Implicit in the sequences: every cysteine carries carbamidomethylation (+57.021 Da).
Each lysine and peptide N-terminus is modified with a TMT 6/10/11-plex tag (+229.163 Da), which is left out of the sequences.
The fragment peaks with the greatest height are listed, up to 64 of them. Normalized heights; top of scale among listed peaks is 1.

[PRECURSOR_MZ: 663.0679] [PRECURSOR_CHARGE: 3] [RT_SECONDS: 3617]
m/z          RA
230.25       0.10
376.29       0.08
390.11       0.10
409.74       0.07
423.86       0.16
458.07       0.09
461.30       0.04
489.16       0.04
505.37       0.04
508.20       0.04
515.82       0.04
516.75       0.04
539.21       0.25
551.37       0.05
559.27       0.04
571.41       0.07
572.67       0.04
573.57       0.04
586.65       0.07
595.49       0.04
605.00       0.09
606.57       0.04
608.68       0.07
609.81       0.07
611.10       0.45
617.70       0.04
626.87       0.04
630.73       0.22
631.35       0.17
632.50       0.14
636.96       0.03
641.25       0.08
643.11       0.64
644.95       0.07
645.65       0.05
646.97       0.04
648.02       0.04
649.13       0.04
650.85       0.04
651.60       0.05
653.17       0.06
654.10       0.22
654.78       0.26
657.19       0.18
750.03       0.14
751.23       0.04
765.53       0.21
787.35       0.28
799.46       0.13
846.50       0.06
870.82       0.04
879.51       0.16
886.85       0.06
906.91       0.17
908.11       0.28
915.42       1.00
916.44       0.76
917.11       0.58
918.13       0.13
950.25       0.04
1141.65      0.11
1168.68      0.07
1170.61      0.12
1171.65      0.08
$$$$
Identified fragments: 458.07 is y3, 1141.65 is y8, 571.41 is y8^2+, 750.03 is y9^2+, 799.46 is y10^2+, 390.11 is b1, 489.16 is b2, 846.50 is b3, 423.86 is b3^2+, 515.82 is b5^2+, 551.37 is b6^2+, 765.53 is b8^2+, 906.91 is b10^2+, 461.30 is a2, 657.19 is p-18^3+
Peptide matches:
#1 CVKPSAAKPWR [high]
PTMs: only the fixed ones
Theoretical neutral mass: 1986.1806 Da
Error: +0.7 ppm
Explained intensity: 18%
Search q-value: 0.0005
Order not shown by the fragments: P4-S5, A7-K8, P9-W10

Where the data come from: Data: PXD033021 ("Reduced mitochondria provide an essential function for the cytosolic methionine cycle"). organism=Paratrimastix pyriformis. Experimental condition: material: cells; tmt channels: differential centrifugation subcellular fractions (LOPIT). The digesting enzyme was trypsin. Instrument: Orbitrap Fusion; fragmentation: CID. The fragment scans are low resolution (about ±0.5 m/z).